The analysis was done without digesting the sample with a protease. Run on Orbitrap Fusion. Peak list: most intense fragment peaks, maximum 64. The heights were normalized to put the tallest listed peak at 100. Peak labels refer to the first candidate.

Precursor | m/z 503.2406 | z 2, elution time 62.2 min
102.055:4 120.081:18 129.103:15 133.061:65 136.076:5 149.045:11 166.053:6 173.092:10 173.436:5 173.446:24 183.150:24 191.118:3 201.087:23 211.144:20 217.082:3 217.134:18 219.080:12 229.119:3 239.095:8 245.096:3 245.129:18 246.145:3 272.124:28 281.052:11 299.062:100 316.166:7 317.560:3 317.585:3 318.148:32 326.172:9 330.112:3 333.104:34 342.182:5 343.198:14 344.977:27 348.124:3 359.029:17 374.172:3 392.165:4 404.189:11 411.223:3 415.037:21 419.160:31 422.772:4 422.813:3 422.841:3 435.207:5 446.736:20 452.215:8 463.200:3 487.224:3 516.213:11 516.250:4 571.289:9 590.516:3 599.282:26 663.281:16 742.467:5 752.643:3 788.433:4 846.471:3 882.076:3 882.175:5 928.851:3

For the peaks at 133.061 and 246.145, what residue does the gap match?
A gap of 113.084 fits leucine or isoleucine (L/I), residue mass 113.084.

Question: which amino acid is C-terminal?
N, asparagine.

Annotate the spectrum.
133.061  y(1)
246.145  y(2)
343.198  y(3)
201.087  b(2)
272.124  b(3)
419.160  b(4)
516.213  b(5)
663.281  b(6)
229.119  y(2)-NH3
326.172  y(3)-NH3
452.215  b(5)-CH4SO
599.282  b(6)-CH4SO
173.092  a(2)
330.112  internal-EAM(ox)-H2O
342.182  internal-PFP
348.124  internal-EAM(ox)
392.165  internal-M(ox)PF
463.200  internal-AM(ox)PF
102.055  Imm-E
120.081  Imm-F

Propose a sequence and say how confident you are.
AEAM(ox)PFPLN (99%)

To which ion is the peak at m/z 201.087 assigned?
You are looking at b(2) at m/z 201.087, which corresponds to the first 2 residues (AE), charge 1+.